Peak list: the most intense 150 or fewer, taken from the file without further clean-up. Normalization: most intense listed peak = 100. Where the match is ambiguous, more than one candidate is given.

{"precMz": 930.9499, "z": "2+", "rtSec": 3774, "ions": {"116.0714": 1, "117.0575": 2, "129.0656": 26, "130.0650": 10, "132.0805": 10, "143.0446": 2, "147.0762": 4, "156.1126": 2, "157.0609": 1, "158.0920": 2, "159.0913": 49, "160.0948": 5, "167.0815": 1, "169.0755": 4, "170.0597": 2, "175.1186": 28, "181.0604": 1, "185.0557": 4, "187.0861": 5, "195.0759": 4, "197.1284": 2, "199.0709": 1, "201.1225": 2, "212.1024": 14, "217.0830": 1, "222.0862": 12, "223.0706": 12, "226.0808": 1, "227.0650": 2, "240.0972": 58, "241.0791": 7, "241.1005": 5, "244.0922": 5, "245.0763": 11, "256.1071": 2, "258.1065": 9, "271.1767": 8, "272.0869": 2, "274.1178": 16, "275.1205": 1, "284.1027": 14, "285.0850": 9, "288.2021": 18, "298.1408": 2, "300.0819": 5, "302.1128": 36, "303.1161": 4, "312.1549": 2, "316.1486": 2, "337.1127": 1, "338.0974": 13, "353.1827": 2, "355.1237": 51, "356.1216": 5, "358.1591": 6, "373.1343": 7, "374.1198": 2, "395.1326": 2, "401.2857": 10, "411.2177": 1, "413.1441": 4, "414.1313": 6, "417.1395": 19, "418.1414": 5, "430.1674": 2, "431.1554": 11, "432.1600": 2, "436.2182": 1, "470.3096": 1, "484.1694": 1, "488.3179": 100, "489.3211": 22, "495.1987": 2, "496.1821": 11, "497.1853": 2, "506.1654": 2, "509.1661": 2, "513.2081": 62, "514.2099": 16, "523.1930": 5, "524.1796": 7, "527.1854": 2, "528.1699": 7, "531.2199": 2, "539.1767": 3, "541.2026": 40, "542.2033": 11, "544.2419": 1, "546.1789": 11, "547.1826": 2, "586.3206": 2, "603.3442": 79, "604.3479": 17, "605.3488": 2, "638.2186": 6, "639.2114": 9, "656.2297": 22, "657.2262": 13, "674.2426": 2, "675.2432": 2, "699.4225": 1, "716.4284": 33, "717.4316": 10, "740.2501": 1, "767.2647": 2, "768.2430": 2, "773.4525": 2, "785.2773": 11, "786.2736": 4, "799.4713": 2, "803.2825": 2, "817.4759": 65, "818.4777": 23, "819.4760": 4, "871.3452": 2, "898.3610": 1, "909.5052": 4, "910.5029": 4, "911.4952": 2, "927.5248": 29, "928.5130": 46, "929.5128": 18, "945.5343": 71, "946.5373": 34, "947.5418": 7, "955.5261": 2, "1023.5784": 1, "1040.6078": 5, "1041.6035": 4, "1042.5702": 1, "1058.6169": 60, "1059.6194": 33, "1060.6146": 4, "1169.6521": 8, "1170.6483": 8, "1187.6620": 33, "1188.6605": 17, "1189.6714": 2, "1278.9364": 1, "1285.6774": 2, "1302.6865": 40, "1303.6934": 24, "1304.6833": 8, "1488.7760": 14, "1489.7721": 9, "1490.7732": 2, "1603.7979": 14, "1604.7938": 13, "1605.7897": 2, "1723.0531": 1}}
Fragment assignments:
y1-NH3 158.0920
immonium W 159.0913
immonium W iso1 160.0948
y1 175.1186
SL internal 201.1225
DQ(+0.98)-CO internal 217.0830
b2-H2O 240.0972
b2-NH3 241.0791
b2-H2O iso1 241.1005
QD internal 244.0922
DQ(+0.98) internal 245.0763
b2 258.1065
y2-NH3 271.1767
DW-CO internal 274.1178
DW-CO internal iso1 275.1205
y2 288.2021
IDS-H2O internal 298.1408
DW internal 302.1128
DW internal iso1 303.1161
IDS internal 316.1486
b3-H2O 355.1237
DQ(+0.98)I internal 358.1591
b3 373.1343
y3 401.2857
DWD internal 417.1395
DWD internal iso1 418.1414
WDQ(+0.98) internal 431.1554
WDQ(+0.98) internal iso1 432.1600
y4-H2O 470.3096
y4 488.3179
y4 iso1 489.3211
b4-H2O 541.2026
b4-H2O iso1 542.2033
WDQ(+0.98)I internal 544.2419
DWDQ(+0.98) internal 546.1789
DWDQ(+0.98) internal iso1 547.1826
y5-NH3 586.3206
y5 603.3442
y5 iso1 604.3479
y5 iso2 605.3488
b5-H2O 656.2297
b5 674.2426
b5 iso1 675.2432
y6 716.4284
y6 iso1 717.4316
b6-H2O 785.2773
b6-H2O iso1 786.2736
y7-H2O 799.4713
b6 803.2825
y7 817.4759
y7 iso1 818.4777
y7 iso2 819.4760
b7-H2O 898.3610
y8-H2O 927.5248
y8-NH3 928.5130
y8-NH3 iso1 929.5128
y8 945.5343
y8 iso1 946.5373
y8 iso2 947.5418
y9-H2O 1040.6078
y9-H2O iso1 1041.6035
y9 1058.6169
y9 iso1 1059.6194
y9 iso2 1060.6146
y10-H2O 1169.6521
y10-H2O iso1 1170.6483
y10 1187.6620
y10 iso1 1188.6605
y10 iso2 1189.6714
y11 1302.6865
y11 iso1 1303.6934
y12 1488.7760
y12 iso1 1489.7721
y12 iso2 1490.7732
y13 1603.7979
y13 iso1 1604.7938
y13 iso2 1605.7897
Shortlist:
  EQDWDQ(+0.98)IQTIDSLLR [99%]
Elemental formula: C80H125N21O30
Calculated mass: 1859.8901 Da
Error: -2.6 ppm
Share of listed intensity explained: 78%
Source protein: AMMECR1-like protein (AMMECR1L, Q6DCA0)
Position in protein: 240-254
Observed mass: 1859.885 Da

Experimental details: The origin of the sample is Homo sapiens. The digesting enzyme was trypsin. The experiment used HCD for fragmentation.